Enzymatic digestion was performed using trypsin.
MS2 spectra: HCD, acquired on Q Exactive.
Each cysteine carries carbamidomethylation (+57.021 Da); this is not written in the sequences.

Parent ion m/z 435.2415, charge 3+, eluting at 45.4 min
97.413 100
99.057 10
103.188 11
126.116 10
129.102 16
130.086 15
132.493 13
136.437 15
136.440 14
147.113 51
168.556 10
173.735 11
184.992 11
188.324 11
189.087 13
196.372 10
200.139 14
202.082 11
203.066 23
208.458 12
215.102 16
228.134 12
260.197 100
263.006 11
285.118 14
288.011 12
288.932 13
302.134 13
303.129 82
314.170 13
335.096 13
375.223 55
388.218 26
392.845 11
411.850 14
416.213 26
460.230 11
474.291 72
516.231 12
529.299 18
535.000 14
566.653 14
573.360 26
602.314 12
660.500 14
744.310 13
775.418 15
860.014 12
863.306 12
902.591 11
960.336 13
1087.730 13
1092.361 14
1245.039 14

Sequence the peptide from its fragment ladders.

The precursor is at m/z 435.2415, its charge is 3+, and its neutral mass is 1302.703 Da.

y ions in order from the C-terminus, measured from water plus a proton (19.018):
y1 147.113: +128.095 = K
y2 260.197: +113.084 = L/I
y3 375.223: +115.026 = D
y4 474.291: +99.068 = V
y5 573.360: +99.069 = V
y7 775.418: +202.058 = perhaps A + M, or D + S (order unknown)
Beyond the last y ion, up to the whole peptide (MH+): 528.29 = an unresolved gap

Reading the b ions from the N-terminus, with a proton (1.007) as the start:
b2 189.087: +188.080 = perhaps G + M, or S + T (order unknown)
b3 303.129: +114.042 = N
b4 416.213: +113.084 = L/I
b5 529.299: +113.086 = L/I

Reading, N- to C-terminus: [188.080]NLL[202.058]VVDLK (unresolved stretches are given as masses). I and L are not distinguished.

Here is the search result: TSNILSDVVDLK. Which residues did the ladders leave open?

TS accounts for the 188.080 gap (calc. 188.080).
SD accounts for the 202.058 gap (calc. 202.059).
Peptide mass: 1302.703 Da (calculated).

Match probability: 0.99
Fragment ions:
260.197 → y2
303.129 → b3
474.291 → y4
375.223 → y3
147.113 → y1
573.360 → y5
388.218 → a4
416.213 → b4
203.066 → SD internal
529.299 → b5
215.102 → DV internal
129.102 → y1-H2O
130.086 → y1-NH3
775.418 → y7
200.139 → NI-CO internal
285.118 → b3-H2O
189.087 → b2
302.134 → SDV internal
314.170 → DVV internal
228.134 → NI internal
202.082 → SN internal